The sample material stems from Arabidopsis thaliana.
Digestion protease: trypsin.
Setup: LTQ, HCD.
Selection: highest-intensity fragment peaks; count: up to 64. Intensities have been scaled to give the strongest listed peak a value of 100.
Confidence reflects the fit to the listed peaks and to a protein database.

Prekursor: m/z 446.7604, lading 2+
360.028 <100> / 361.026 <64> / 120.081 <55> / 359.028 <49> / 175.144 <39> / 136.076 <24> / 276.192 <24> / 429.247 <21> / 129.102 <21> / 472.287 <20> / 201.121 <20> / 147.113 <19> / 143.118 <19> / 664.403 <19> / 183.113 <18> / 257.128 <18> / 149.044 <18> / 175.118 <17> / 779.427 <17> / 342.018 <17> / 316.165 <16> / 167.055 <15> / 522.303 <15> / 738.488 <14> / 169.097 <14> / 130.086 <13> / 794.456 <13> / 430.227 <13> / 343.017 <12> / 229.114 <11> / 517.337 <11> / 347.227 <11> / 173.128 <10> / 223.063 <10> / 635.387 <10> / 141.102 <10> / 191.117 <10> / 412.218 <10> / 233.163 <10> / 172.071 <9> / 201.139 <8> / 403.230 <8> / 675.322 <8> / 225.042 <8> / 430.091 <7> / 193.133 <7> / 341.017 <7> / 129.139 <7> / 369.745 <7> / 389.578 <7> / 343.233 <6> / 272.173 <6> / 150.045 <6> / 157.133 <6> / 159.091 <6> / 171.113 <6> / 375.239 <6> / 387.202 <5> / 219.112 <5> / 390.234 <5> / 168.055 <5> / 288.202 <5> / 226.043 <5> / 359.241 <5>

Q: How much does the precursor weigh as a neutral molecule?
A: 891.506 Da, calculated as (m/z − 1.00728) × 2.

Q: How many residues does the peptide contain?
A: 8 residues long.

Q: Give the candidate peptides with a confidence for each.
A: LDFGISLK
Posterior probability: 0.98

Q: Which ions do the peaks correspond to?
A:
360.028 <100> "?" / 361.026 <64> "?" / 120.081 <55> "F immonium" / 359.028 <49> "?" / 175.144 <39> "?" / 136.076 <24> "?" / 276.192 <24> "?" / 429.247 <21> "?" / 129.102 <21> "y1-H2O" / 472.287 <20> "?" / 201.121 <20> "a2" / 147.113 <19> "y1" / 143.118 <19> "?" / 664.403 <19> "y6" / 183.113 <18> "?" / 257.128 <18> "?" / 149.044 <18> "?" / 175.118 <17> "?" / 779.427 <17> "y7" / 342.018 <17> "?" / 316.165 <16> "?" / 167.055 <15> "?" / 522.303 <15> "?" / 738.488 <14> "?" / 169.097 <14> "?" / 130.086 <13> "y1-NH3" / 794.456 <13> "?" / 430.227 <13> "?" / 343.017 <12> "?" / 229.114 <11> "?" / 517.337 <11> "y5" / 347.227 <11> "y3" / 173.128 <10> "?" / 223.063 <10> "?" / 635.387 <10> "?" / 141.102 <10> "?" / 191.117 <10> "?" / 412.218 <10> "?" / 233.163 <10> "?" / 172.071 <9> "?" / 201.139 <8> "?" / 403.230 <8> "?" / 675.322 <8> "?" / 225.042 <8> "?" / 430.091 <7> "?" / 193.133 <7> "?" / 341.017 <7> "?" / 129.139 <7> "?" / 369.745 <7> "?" / 389.578 <7> "?" / 343.233 <6> "?" / 272.173 <6> "?" / 150.045 <6> "?" / 157.133 <6> "?" / 159.091 <6> "?" / 171.113 <6> "?" / 375.239 <6> "?" / 387.202 <5> "?" / 219.112 <5> "?" / 390.234 <5> "?" / 168.055 <5> "?" / 288.202 <5> "?" / 226.043 <5> "?" / 359.241 <5> "?"

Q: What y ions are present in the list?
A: y1, y3, y5, y6 and y7.

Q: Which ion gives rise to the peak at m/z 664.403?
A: Identity of m/z 664.403: y6 - the last 6 residues (FGISLK), charge 1+.